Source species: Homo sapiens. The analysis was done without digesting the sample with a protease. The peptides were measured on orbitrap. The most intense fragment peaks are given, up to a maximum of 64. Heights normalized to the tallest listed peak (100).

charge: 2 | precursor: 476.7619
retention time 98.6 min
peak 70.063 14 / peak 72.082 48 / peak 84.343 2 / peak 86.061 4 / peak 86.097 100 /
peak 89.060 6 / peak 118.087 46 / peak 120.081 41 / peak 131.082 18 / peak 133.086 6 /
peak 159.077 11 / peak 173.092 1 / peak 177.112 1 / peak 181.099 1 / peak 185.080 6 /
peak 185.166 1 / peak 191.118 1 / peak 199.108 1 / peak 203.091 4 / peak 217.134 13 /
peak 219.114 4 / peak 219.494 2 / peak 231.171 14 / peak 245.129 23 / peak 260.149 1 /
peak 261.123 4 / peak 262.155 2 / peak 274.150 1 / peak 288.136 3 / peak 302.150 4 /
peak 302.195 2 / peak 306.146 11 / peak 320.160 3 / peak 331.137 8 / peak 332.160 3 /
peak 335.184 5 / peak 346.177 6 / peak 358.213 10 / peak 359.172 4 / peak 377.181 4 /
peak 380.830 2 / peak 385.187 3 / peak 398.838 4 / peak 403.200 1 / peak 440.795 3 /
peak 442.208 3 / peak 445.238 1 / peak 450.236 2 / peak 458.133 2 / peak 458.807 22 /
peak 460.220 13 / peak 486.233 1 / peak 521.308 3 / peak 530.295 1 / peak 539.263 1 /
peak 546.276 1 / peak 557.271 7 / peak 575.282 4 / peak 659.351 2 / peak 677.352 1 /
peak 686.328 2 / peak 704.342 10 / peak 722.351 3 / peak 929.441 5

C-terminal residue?
The residue is valine (V).

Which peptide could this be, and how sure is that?
SAFATPFLV (secure)

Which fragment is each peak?
118.087 -> y1, 231.171 -> y2, 159.077 -> b2, 306.146 -> b3, 377.181 -> b4, 575.282 -> b6, 722.351 -> b7, 288.136 -> b3-H2O, 359.172 -> b4-H2O, 460.220 -> b5-H2O, 557.271 -> b6-H2O, 704.342 -> b7-H2O, 131.082 -> a2, 173.092 -> int AT, 181.099 -> int TP-H2O, 191.118 -> int AF-CO, 199.108 -> int TP, 217.134 -> int PF-CO, 219.114 -> int AF, 245.129 -> int PF, 302.150 -> int FAT-H2O, 320.160 -> int FAT, 346.177 -> int TPF, 358.213 -> int PFL, 70.063 -> imm P, 72.082 -> imm V, 86.097 -> imm L/I, 120.081 -> imm F

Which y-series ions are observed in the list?
y1 and y2.

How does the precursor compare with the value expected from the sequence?
The calculated m/z is 476.7606, so the error is +2.8 ppm.

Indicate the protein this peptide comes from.
Cytochrome c oxidase subunit 7C, mitochondrial (COX7C, P15954), residues 47 to 55.

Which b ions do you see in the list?
b2, b3, b4, b6 and b7.